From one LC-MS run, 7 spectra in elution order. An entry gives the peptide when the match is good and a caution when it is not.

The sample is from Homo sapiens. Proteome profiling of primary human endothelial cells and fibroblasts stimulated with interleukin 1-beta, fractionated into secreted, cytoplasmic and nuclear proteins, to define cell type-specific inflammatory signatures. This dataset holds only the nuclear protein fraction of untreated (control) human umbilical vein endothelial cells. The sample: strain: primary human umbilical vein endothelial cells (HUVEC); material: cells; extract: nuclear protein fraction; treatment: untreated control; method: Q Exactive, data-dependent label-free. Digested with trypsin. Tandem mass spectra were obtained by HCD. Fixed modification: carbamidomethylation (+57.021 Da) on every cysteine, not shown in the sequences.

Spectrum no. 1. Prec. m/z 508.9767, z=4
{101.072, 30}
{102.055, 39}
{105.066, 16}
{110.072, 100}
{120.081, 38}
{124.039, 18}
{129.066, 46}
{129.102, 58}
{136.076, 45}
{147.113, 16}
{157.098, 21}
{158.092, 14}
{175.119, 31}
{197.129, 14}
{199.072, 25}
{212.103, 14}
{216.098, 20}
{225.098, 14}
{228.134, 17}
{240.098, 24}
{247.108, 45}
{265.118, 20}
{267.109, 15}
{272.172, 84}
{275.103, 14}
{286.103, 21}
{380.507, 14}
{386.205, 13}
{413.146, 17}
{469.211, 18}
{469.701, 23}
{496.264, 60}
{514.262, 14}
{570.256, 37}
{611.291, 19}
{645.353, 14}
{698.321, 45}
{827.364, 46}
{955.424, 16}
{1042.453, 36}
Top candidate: EYSSELNAPSQESDSHPR (prob. 0.99)
Peak labels: Imm-H = 110.072, y2 = 272.172, y4 = 496.264, y7 = 827.364, y6 = 698.321, Imm-Y = 136.076, a1 = 102.055, y10^2 = 570.256, y9 = 1042.453, y1 = 175.119, Imm-Q = 101.072, y8-NH3^2 = 469.701, int(SQ) = 216.098, a2 = 265.118, y5 = 611.291, y8-H2O^2 = 469.211, int(LN) = 228.134, y8 = 955.424, b2-H2O = 275.103, int(SH) = 225.098, y10^3 = 380.507, y1-NH3 = 158.092

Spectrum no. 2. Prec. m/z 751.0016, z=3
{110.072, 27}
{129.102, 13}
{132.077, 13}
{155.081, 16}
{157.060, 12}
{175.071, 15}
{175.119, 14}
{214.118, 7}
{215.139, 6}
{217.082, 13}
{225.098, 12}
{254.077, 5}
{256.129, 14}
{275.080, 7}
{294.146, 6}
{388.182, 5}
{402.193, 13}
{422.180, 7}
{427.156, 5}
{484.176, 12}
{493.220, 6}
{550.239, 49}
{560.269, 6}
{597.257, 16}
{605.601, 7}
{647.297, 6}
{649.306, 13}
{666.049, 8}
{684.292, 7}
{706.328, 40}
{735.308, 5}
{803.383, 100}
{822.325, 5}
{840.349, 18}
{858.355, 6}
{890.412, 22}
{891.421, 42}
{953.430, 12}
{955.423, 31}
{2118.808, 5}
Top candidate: SDSHGLSSSLTDSSSPGVGASCR (prob. 0.99)
Peak labels: y8 = 803.383, y5 = 550.239, y7 = 706.328, Imm-H = 110.072, y9 = 890.412, b9-H2O = 840.349, int(PG) = 155.081, b6 = 597.257, a2 = 175.071, y1 = 175.119, y8^2 = 402.193, y6 = 649.306, int(TD) = 217.082, b10-H2O = 953.430, b5 = 484.176, int(SH) = 225.098, int(GVG) = 214.118, b7 = 684.292, y3 = 422.180, b9 = 858.355, int(LT) = 215.139, y4 = 493.220, b4 = 427.156

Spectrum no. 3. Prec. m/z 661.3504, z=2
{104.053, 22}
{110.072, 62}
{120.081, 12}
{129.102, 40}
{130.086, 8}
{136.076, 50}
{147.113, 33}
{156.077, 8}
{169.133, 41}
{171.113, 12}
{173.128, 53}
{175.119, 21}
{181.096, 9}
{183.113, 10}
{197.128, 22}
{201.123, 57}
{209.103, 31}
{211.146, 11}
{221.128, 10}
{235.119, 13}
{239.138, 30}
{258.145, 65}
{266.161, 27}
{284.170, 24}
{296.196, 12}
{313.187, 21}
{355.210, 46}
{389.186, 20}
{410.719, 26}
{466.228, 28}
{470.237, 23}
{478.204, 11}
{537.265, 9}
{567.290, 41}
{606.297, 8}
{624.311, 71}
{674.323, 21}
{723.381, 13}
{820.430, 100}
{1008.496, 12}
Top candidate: ISLGMPVGPN(+0.98)AHK (prob. 0.99)
Peak labels: y8 = 820.430, y6 = 624.311, int(SLG) = 258.145, Imm-H = 110.072, b2 = 201.123, a2 = 173.128, y3 = 355.210, y5 = 567.290, int(PV-CO) = 169.133, y1-H2O = 129.102, y1 = 147.113, int(AH) = 209.103, int(PVGPN(+0.98)) = 466.228, y2-H2O = 266.161, y8^2 = 410.719, y2 = 284.170, y4 = 470.237, int(PV) = 197.128, Imm-M = 104.053, int(SLGM) = 389.186, y7 = 723.381, int(LG) = 171.113, y10 = 1008.496, b3-H2O = 296.196, b2-H2O = 183.113, int(PVGPN(+0.98)A) = 537.265, y1-NH3 = 130.086

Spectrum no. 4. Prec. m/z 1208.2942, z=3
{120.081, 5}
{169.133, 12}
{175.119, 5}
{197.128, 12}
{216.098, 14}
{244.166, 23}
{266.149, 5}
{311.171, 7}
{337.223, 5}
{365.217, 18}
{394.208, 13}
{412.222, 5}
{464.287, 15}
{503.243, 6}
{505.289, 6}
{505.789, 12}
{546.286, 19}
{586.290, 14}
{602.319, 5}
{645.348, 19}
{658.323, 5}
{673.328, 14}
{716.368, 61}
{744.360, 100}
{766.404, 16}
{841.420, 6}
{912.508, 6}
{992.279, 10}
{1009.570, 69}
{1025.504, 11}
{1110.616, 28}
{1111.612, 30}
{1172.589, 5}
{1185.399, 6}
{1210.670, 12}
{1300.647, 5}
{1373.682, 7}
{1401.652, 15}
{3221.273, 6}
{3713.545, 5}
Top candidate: RNVSESAPPSFQTPVNTVSSTNLVTPPAVVSSQPK (prob. 0.90)
Peak labels: b7 = 744.360, y10 = 1009.570, a7 = 716.368, y22^2 = 1111.612, y11 = 1110.616, y2 = 244.166, y5 = 546.286, y6 = 645.348, int(PPAV) = 365.217, b13 = 1401.652, int(PPAVV) = 464.287, b6 = 673.328, int(NT) = 216.098, b5 = 586.290, int(PV-CO) = 169.133, int(PV) = 197.128, b10 = 1025.504, int(PVN) = 311.171, a13 = 1373.682, y10^2 = 505.289, b8 = 841.420, y9 = 912.508, b12 = 1300.647, b11 = 1172.589, int(APP) = 266.149, int(PPSFQT) = 658.323, Imm-F = 120.081, int(TPVN) = 412.222

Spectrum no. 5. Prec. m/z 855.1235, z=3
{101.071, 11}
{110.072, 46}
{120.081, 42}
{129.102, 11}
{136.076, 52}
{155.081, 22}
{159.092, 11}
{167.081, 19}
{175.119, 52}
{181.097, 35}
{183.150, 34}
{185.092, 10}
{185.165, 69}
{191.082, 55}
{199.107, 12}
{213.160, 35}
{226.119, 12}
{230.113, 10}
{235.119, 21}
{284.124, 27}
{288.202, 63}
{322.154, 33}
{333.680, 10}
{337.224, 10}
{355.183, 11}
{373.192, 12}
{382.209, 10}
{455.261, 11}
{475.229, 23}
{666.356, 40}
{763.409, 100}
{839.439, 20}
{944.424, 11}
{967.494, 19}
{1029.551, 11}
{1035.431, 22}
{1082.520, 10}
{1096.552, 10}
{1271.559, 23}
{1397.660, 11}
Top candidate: QMLVPHGLLGPGPIAN(+0.98)GFPPGGPGGPK (prob. 0.60)
Peak labels: y9 = 763.409, Imm-H = 110.072, Imm-F = 120.081, y8 = 666.356, y11 = 967.494, b3 = 373.192, y5 = 455.261, a1 = 101.071, b10-NH3 = 1029.551, b3-H2O = 355.183, y1-H2O = 129.102, y8^2 = 333.680, y12 = 1082.520, y9^2 = 382.209

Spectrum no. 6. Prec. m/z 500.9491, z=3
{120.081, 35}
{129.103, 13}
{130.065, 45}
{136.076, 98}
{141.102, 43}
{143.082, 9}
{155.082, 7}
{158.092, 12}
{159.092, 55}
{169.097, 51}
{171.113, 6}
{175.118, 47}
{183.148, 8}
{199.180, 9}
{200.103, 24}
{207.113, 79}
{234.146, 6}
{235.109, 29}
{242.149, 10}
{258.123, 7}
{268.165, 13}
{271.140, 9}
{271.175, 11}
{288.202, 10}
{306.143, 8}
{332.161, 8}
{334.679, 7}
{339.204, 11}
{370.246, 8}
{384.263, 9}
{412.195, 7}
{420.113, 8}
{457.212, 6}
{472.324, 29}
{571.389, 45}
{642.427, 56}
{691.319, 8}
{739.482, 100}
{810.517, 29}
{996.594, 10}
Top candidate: AYAAGAWAPAVALLR (prob. 0.99)
Peak labels: y7 = 739.482, Imm-Y = 136.076, a2 = 207.113, y6 = 642.427, Imm-W = 159.092, int(AP) = 169.097, y1 = 175.118, y5 = 571.389, int(AP-CO) = 141.102, y8 = 810.517, y4 = 472.324, b2 = 235.109, int(AAG) = 200.103, int(PAV) = 268.165, y1-NH3 = 158.092, y2-NH3 = 271.175, int(APAV) = 339.204, y2 = 288.202, int(AVA) = 242.149, y9 = 996.594, int(AAGA) = 271.140, int(AA) = 143.082, y3-NH3 = 384.263, b7 = 691.319, b3 = 306.143, y7^2 = 370.246, int(AW) = 258.123, int(AV) = 171.113

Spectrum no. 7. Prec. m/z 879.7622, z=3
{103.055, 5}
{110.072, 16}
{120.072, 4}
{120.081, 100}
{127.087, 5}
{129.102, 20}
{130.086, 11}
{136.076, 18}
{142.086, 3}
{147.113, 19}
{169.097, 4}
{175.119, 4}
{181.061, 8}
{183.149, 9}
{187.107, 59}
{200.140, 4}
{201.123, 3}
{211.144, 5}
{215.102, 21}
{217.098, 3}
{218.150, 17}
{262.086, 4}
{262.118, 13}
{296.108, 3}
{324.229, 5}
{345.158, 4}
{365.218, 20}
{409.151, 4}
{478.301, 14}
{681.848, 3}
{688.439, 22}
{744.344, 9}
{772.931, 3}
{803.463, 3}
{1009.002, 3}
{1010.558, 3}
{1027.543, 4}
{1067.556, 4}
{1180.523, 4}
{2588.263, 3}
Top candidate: DVFNM(+15.99)FCYLGPHLSHDPILFAK (prob. 0.90)
Peak labels: Imm-F = 120.081, a2 = 187.107, y6 = 688.439, b2 = 215.102, y1-H2O = 129.102, y3 = 365.218, y1 = 147.113, Imm-Y = 136.076, y2 = 218.150, Imm-H = 110.072, y4 = 478.301, int(FN) = 262.118, y1-NH3 = 130.086, int(PI-CO) = 183.149, int(PI) = 211.144, int(PIL) = 324.229, int(NM(+15.99)) = 262.086, y2-H2O = 200.140, int(FNM(+15.99)) = 409.151, y7 = 803.463, y14^2 = 772.931, y2-NH3 = 201.123